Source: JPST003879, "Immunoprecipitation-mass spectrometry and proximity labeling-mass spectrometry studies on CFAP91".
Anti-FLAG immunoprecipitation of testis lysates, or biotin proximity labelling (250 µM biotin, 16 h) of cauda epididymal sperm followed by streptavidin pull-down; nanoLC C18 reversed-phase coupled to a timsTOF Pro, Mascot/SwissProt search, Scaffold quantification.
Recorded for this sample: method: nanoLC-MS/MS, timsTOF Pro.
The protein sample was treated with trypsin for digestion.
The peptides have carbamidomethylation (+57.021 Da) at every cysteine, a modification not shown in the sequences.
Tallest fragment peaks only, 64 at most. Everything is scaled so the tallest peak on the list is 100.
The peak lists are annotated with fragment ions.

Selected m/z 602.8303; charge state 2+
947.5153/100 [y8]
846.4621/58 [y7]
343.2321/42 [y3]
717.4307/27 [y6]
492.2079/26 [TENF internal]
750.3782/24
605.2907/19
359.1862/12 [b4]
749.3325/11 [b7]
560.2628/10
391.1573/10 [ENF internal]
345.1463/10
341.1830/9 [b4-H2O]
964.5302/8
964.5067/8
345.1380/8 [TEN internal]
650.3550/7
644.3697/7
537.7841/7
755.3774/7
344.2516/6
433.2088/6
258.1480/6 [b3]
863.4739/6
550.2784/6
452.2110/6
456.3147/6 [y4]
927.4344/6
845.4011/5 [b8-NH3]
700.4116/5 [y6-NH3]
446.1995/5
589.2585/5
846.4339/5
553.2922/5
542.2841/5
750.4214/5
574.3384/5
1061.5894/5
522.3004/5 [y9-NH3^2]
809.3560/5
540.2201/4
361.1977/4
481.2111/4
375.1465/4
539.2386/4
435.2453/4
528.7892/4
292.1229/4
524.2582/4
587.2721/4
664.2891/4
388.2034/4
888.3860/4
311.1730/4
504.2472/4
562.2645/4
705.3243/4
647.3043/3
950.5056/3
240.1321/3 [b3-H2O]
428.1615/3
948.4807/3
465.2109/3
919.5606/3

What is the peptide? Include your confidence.
GSITENFIPVK
Conf.: confident, 99%

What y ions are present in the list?
y3, y4, y6, y7 and y8.